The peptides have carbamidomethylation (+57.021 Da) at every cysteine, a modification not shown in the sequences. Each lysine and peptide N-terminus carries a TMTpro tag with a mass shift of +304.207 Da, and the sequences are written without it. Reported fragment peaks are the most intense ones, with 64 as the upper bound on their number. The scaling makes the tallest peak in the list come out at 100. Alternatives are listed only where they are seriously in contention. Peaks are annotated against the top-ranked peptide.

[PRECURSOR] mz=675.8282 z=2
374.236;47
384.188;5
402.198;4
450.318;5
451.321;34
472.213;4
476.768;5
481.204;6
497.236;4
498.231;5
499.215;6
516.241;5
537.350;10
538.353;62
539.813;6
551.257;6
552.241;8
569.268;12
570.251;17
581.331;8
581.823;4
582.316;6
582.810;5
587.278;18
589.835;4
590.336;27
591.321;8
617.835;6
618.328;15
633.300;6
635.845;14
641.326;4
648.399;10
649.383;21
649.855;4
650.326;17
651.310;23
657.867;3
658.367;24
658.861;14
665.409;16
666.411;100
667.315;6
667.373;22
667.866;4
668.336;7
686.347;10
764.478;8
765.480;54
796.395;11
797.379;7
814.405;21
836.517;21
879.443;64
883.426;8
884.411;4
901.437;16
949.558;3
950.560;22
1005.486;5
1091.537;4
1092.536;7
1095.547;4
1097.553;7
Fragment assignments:
879.443: y(8)
472.213: b(1) +S(ph)
569.268: b(2) +P
551.257: b(2)-H2O
476.768: b(6)-H3PO4++
582.316: b(8)-H3PO4++
667.315: parent-NH3++
Peptide: S(ph)PPRNNPNA
Assignment confidence: 0.90
Alternatives: -
Chemical formula: C47[13C]7H89N16[15N]2O20P; Calculated mass: 1349.6414 Da; Precursor mass error: +0.4 ppm; Neutral mass: 1349.642 Da

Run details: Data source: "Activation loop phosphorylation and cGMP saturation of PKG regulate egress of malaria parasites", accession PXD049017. The sample is from Plasmodium falciparum 3D7. Sample details: strain: 3D7; material: schizonts; treatment: compound 2 for 2 h then washout for 15 min; extract: phosphopeptides (SMOAC TiO2 and Fe-NTA), high pH reversed-phase fraction; tmt mix: PKG-GFP control, pkg T695A and pkg T695E lines (rapamycin treated), 3 biological x 2 technical replicates; fraction: 4. Protease used: trypsin. Instrument = Orbitrap Eclipse; fragmentation = CID.